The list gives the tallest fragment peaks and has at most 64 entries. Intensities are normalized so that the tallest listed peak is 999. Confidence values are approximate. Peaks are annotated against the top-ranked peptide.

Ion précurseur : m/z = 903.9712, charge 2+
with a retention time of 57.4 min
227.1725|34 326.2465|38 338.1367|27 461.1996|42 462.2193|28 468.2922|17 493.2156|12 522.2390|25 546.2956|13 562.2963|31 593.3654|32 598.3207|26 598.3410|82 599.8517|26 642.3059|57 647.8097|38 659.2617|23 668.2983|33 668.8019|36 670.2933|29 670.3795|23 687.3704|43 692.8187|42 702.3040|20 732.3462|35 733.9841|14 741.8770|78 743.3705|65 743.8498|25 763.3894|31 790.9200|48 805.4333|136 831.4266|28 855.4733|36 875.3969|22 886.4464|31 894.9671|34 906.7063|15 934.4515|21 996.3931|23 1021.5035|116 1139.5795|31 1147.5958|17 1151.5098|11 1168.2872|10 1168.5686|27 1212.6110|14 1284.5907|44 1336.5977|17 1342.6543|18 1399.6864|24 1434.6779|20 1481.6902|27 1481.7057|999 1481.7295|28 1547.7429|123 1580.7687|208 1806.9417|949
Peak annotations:
468.29 → y4+
805.43 → y7+ +HAE
1021.50 → y9+ +SE
1168.57 → y10+ +F
642.31 → y11++ +D
692.82 → y12++ +T
1481.71 → y13+ +P
1580.77 → y14+ +V
227.17 → b2+ +IL
326.25 → b3+ +V
1139.58 → b10+
1547.74 → b14+
732.35 → y13-H2O++
855.47 → b8-H2O+
894.97 → precursor-H2O++
1806.94 → precursor+
461.20 → int PTDF
First choice: ILVPTDFSEHAEHALK, 99%
Monoisotopic mass: 1805.9312 Da
Intensity explained: 71%
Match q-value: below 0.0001
Measured neutral mass: 1805.928 Da
Residues whose order the peaks leave open: S8-E9, A11-E12, H13-A14, L15-K16

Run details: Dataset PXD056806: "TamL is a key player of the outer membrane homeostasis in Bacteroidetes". The origin of the sample is Flavobacterium johnsoniae. Conditions of this sample: medium: CYE medium. Proteolysis was carried out with trypsin. These spectra were measured on timsTOF Pro.